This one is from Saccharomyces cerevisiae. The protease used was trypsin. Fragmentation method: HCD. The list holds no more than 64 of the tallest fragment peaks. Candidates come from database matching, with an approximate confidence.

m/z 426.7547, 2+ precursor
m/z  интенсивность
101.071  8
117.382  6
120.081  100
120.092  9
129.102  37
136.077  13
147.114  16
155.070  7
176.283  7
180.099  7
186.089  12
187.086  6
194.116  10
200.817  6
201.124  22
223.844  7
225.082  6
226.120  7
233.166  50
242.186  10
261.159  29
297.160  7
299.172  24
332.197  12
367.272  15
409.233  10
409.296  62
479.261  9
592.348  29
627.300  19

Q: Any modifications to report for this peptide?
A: No, nothing to report.

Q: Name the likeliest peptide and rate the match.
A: FILFANK, probability 0.98

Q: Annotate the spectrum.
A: 120.081 -> imm F | 129.102 -> y1-H2O | 147.114 -> y1 | 186.089 -> int(AN) | 233.166 -> a2 | 261.159 -> b2 | 332.197 -> y3 | 479.261 -> y4 | 592.348 -> b5